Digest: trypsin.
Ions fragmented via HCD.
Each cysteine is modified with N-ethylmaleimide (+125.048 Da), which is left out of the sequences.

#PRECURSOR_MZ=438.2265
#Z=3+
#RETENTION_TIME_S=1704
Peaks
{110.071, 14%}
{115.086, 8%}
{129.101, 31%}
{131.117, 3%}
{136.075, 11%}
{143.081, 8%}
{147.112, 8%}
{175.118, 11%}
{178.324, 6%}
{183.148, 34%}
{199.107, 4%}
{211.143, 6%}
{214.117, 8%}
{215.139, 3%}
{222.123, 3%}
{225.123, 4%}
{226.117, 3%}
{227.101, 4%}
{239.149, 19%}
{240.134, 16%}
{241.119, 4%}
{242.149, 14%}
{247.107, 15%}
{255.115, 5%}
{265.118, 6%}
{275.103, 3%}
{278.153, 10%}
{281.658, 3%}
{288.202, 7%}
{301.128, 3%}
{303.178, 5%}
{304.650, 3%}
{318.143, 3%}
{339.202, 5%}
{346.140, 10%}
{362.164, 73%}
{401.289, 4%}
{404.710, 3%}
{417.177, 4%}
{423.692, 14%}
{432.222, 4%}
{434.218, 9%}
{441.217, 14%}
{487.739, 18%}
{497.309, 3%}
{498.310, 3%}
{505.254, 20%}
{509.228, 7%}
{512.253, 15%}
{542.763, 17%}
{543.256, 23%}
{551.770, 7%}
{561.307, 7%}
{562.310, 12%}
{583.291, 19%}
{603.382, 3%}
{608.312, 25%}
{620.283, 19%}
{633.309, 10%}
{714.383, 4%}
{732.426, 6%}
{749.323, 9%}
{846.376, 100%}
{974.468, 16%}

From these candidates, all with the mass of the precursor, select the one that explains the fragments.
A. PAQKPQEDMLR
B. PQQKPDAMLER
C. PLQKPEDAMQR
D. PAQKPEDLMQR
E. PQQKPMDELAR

The answer is C. Matched b and y ions by option: 3 for A, 4 for B, 15 for C, 4 for D and 3 for E.

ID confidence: 99%
Identified fragments: 175.118: y1 | 303.178: y2 | 434.218: y3 | 505.254: y4 | 620.283: y5 | 749.323: y6 | 846.376: y7 | 423.692: y7++ | 974.468: y8 | 487.739: y8++ | 551.770: y9++ | 608.312: y10++ | 211.143: b2 | 339.202: b3 | 404.710: b7++ | 542.763: y9-H2O++ | 543.256: y9-NH3++ | 183.148: a2 | 432.222: p-H2O+++ | 199.107: internal PE-CO | 227.101: internal PE | 242.149: internal LQ